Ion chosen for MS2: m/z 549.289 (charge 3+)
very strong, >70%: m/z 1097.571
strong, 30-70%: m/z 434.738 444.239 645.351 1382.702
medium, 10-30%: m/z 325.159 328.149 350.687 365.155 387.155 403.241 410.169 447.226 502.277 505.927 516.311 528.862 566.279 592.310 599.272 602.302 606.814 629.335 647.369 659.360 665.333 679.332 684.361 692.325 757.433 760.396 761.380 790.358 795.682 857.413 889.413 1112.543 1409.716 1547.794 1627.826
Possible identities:
- VFRPEKEDEVQAAK	0.99
Molecular formula: C72H116N20O24; Calculated mass: 1644.8471 Da; Intensity explained: 34%; Cleavages seen: 7 of 13; Protein: Fibrous sheath-interacting protein 2 (Fsip2, A2ARZ3); Protein's organism: Mus musculus; Order not fixed by the main ion series: V1-R3, P4-E5, V10-Q11, A12-K14
Peak annotations: 403.241 = b(3) | 434.738 = b(7)-H2O++ | 516.311 = y(5) | 629.335 = b(5) | 645.351 = y(6) | 679.332 = b(11)++ | 757.433 = b(6) | 760.396 = y(7) | 889.413 = y(8) | 1112.543 = b(9)-H2O | 1382.702 = y(12)-NH3

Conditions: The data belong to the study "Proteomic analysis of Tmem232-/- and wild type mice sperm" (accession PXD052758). Sample species: Mus musculus. The digesting enzyme was trypsin. Acquired on timsTOF Pro. The software merged each recognised isotope cluster into one peak at charge 1.